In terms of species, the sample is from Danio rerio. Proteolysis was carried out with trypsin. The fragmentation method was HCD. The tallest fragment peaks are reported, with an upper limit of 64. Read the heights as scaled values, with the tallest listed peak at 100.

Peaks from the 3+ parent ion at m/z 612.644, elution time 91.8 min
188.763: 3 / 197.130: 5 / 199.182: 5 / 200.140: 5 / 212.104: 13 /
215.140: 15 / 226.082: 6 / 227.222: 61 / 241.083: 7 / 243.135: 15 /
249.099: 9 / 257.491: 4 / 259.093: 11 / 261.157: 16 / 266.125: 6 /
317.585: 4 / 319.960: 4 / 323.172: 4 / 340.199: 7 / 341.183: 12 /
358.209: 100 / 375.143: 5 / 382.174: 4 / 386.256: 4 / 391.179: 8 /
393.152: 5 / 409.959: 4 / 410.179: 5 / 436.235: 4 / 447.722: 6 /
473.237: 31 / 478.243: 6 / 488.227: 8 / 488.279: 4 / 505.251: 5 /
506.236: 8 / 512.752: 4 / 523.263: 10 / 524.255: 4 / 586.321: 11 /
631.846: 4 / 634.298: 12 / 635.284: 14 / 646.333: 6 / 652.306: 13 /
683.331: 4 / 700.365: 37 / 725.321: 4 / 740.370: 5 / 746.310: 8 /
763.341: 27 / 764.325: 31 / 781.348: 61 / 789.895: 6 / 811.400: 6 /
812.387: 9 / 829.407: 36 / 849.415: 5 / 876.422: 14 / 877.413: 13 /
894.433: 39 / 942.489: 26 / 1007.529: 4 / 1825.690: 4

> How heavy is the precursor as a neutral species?
1834.910 Da, found by subtracting 1.00728 from the m/z and multiplying the difference by 3.

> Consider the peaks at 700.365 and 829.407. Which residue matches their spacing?
Observed difference: 129.042. Matching residue: glutamate (E). Residue mass: 129.043.

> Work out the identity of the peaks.
y2 (261.16); y3 (358.21); y4 (473.24); y5 (586.32); y6 (700.37); y7 (829.41); y8 (942.49); b2 (266.13); b4 (410.18); b5 (523.26); b6 (652.31); b7 (781.35); b7 2+ (391.18); b8 (894.43); b8 2+ (447.72); y3-H2O (340.20); y3-NH3 (341.18); y6-NH3 (683.33); y7-H2O (811.40); y7-NH3 (812.39); b2-NH3 (249.10); b4-NH3 (393.15); b5-H2O (505.25); b5-NH3 (506.24); b6-H2O (634.30); b6-NH3 (635.28); b7-H2O (763.34); b7-NH3 (764.33); b7-H2O 2+ (382.17); b8-H2O (876.42); b8-NH3 (877.41); internal-PN (212.10); internal-IE-CO (215.14); internal-EE-H2O (241.08); internal-IE (243.14); internal-EE (259.09)

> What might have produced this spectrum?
{"QHGSIEEILENIDPNK": "99%"}

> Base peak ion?
m/z 358.209 is due to y3, that is, the last 3 residues (PNK), charge 1+.

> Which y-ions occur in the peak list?
y2, y3, y4, y5, y6, y7 and y8.